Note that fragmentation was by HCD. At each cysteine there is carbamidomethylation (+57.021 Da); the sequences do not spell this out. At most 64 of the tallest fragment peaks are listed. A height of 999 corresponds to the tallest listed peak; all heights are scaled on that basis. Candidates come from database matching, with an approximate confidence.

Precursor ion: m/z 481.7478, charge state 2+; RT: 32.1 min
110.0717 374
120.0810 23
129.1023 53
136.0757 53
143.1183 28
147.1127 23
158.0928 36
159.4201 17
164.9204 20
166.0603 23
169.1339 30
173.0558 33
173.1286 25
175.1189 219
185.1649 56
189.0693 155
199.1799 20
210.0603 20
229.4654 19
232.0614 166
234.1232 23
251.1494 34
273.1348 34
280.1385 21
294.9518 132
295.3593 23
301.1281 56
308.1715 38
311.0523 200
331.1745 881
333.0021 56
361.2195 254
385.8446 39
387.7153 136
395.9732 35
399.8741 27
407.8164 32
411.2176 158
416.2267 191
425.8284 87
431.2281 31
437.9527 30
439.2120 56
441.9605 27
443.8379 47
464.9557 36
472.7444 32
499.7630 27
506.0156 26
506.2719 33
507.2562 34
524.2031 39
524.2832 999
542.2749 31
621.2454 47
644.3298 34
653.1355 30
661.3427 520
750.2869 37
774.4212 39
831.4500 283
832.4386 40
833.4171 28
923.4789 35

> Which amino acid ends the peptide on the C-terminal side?
The residue is arginine (R).

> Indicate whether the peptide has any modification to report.
No, none to report.

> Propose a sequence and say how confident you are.
* MGLHYSVR	high

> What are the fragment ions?
524.2832 -> y4; 331.1745 -> y5^2; 661.3427 -> y5; 110.0717 -> immonium H; 831.4500 -> y7; 361.2195 -> y3; 175.1189 -> y1; 416.2267 -> y7^2; 411.2176 -> a4; 189.0693 -> b2; 387.7153 -> y6^2; 301.1281 -> internal HY; 439.2120 -> b4; 136.0757 -> immonium Y; 774.4212 -> y6; 308.1715 -> internal GLH; 158.0928 -> y1-NH3; 273.1348 -> internal HY-CO; 507.2562 -> y4-NH3; 251.1494 -> internal LH; 506.2719 -> y4-H2O; 472.7444 -> prec-H2O^2

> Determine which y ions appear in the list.
y1, y3, y4, y5, y6 and y7.